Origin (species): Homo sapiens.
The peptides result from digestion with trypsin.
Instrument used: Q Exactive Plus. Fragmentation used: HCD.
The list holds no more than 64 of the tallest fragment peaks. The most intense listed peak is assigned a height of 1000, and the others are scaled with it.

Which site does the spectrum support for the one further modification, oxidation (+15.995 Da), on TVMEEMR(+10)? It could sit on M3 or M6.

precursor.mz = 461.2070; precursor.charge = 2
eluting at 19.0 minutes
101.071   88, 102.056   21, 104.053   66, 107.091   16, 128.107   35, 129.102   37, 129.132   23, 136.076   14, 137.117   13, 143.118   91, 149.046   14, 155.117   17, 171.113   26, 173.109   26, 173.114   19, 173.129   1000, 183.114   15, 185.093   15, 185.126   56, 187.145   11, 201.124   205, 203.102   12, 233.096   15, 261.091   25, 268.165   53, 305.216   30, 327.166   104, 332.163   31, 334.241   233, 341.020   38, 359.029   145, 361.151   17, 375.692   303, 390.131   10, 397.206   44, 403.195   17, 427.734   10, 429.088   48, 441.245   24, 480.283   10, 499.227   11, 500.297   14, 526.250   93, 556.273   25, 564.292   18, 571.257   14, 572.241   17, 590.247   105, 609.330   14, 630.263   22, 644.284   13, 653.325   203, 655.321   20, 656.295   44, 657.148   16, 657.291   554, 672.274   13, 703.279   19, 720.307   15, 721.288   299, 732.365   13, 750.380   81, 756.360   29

Assigned site M6: TVMEEM(ox)R(+10). Ion evidence (b3 at 332.163 and b5 at 590.247) fits M6, not M3.

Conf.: probable
Fragment ions: 102.056 E immonium; 104.053 M immonium; 173.129 a2; 183.114 b2-H2O; 185.126 y1; 201.124 b2; 268.165 y2-CH4SO; 332.163 b3; 361.151 y5++; 390.131 int(MEE); 397.206 y3-CH4SO; 526.250 y4-CH4SO; 572.241 b5-H2O; 590.247 b5; 657.291 y5-CH4SO; 703.279 y5-H2O; 721.288 y5; 756.360 y6-CH4SO